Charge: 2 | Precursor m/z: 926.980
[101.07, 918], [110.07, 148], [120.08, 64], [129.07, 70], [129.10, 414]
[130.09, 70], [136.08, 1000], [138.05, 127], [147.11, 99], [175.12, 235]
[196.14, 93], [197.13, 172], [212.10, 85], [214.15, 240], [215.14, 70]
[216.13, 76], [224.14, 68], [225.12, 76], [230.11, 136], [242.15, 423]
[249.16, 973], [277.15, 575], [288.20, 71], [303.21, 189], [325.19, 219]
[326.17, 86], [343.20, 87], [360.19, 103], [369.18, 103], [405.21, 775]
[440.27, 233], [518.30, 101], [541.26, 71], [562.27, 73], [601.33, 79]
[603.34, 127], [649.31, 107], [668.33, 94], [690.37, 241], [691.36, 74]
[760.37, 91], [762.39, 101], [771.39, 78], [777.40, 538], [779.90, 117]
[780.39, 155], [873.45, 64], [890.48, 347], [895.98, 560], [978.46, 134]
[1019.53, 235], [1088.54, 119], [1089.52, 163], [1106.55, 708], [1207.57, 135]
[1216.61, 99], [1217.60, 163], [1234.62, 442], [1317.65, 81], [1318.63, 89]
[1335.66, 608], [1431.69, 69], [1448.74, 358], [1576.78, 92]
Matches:
* YLQLTQSELSSYHRK 99%
Elemental formula: C82H129N23O26
Calculated monoisotopic mass: 1851.9479 Da
Share of listed intensity explained: 82%
Protein: Tetratricopeptide repeat protein 9C (TTC9C, Q8N5M4)
Precursor neutral mass: 1851.945 Da
Order taken from the database: Y1-L2
Fragment annotation:
147.11 → y1 +K
303.21 → y2 +R
440.27 → y3 +H
603.34 → y4 +Y
690.37 → y5 +S
777.40 → y6 +S
890.48 → y7 +L
1019.53 → y8 +E
1106.55 → y9 +S
1234.62 → y10 +Q
1335.66 → y11 +T
668.33 → y11^2
1448.74 → y12 +L
277.15 → b2 +YL
405.21 → b3 +Q
518.30 → b4 +L
129.10 → y1-H2O
130.09 → y1-NH3
760.37 → y6-NH3
873.45 → y7-NH3
1088.54 → y9-H2O
1089.52 → y9-NH3
1216.61 → y10-H2O
1217.60 → y10-NH3
1317.65 → y11-H2O
1318.63 → y11-NH3
779.90 → y13-H2O^2
780.39 → y13-NH3^2
601.33 → b5-H2O
249.16 → a2
197.13 → int(LT-H2O)
212.10 → int(TQ-H2O)
214.15 → int(LQ-CO)
215.14 → int(LT)
230.11 → int(TQ)
242.15 → int(LQ)
325.19 → int(QLT-H2O)
343.20 → int(QLT)
101.07 → imm Q
110.07 → imm H
136.08 → imm Y

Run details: The sample material stems from Homo sapiens. Recorded for this sample: strain: ZR-75-1; material: cultured breast cancer cells; health: breast carcinoma cell line; method: label-free LC-MS/MS, Q Exactive. The digestion used trypsin. Tandem mass spectra were obtained by HCD.